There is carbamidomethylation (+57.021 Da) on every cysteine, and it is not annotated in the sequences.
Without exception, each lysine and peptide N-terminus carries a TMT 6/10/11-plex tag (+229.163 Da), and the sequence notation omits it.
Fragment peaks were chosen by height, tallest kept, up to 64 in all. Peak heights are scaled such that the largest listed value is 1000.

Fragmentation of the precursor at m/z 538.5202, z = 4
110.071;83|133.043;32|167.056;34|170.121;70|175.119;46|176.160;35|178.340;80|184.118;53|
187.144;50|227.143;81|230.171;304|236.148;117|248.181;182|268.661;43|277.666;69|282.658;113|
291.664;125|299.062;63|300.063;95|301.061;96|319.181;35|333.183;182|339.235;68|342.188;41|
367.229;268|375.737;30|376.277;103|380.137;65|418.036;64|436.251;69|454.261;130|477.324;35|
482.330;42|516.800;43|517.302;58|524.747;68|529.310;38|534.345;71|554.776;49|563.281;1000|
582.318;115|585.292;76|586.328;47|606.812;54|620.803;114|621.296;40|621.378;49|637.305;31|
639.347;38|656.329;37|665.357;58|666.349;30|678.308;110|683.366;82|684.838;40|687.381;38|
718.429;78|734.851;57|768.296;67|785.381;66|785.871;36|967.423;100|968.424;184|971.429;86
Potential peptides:
  HSQTIDDPQCPSGTK with a sodium ion in place of a proton (+21.982 Da) (unlocalised) (strong, 90%)
Protein match: Collagen alpha-1(IV) chain (COL4A1, P02462)
Location: 1451-1465
Protein's organism: Homo sapiens
Peak labels:
y1 376.277
y2 477.324
y3 534.345
y4 621.378
y5 718.429
y10++ 678.308
y11++ 734.851
y12++ 785.381
b1 367.229
b1++ 184.118
b2 454.261
b3 582.318
b3++ 291.664
b4 683.366
b4++ 342.188
b7++ 524.747
b9++ 637.305
b2-H2O 436.251
b3-H2O++ 282.658
b4-H2O 665.357
b4-H2O++ 333.183
a1 339.235
imm H 110.071
imm C(cam) 133.043
tag ion 230.171

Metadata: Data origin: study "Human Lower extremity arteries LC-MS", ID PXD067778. Sample organism: Homo sapiens. Conditions of this sample: material: lower extremity artery. The protease used was trypsin. Acquisition: HCD on TripleTOF 5600.